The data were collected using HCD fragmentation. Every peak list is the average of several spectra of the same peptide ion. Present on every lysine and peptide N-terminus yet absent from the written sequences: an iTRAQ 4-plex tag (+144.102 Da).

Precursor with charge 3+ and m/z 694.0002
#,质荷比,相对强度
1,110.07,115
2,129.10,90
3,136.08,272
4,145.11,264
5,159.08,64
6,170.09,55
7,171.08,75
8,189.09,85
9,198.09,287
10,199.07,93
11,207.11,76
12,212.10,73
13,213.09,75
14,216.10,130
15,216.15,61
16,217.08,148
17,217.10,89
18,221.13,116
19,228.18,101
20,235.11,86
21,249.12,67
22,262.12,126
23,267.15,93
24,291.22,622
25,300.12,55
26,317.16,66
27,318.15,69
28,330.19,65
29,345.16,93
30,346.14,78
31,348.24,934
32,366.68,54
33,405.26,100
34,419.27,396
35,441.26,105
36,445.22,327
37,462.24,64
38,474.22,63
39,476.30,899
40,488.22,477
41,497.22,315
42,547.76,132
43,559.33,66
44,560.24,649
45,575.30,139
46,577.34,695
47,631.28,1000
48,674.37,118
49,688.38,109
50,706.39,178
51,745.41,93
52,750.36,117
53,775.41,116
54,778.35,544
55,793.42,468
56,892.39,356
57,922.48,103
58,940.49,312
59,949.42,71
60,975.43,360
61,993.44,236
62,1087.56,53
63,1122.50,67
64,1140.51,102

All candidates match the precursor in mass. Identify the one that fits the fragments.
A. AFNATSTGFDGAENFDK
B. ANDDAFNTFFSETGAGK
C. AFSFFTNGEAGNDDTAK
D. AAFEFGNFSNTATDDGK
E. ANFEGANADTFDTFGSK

Candidate B.

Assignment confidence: confident
Assignments:
| m/z | ion |
|---|---|
| 145.11 | tag ion |
| 159.08 | internal-TG |
| 189.09 | internal-SE-CO |
| 198.09 | internal-NT-H2O |
| 199.07 | internal-SE-H2O |
| 207.11 | internal-FS-CO |
| 216.10 | internal-NT |
| 216.15 | b1 |
| 217.08 | internal-SE |
| 217.10 | internal-FS-H2O |
| 221.13 | internal-TF-CO |
| 235.11 | internal-FS |
| 249.12 | internal-TF |
| 262.12 | internal-FN |
| 291.22 | y1 |
| 330.19 | b2 |
| 348.24 | y2 |
| 419.27 | y3 |
| 445.22 | b3 |
| 476.30 | y4 |
| 559.33 | y5-H2O |
| 560.24 | b4 |
| 577.34 | y5 |
| 631.28 | b5 |
| 688.38 | y6-H2O |
| 706.39 | y6 |
| 750.36 | a6 |
| 775.41 | y7-H2O |
| 778.35 | b6 |
| 793.42 | y7 |
| 892.39 | b7 |
| 922.48 | y8-H2O |
| 940.49 | y8 |
| 975.43 | b8-H2O |
| 993.44 | b8 |
| 1087.56 | y9 |
| 1122.50 | b9-H2O |
| 1140.51 | b9 |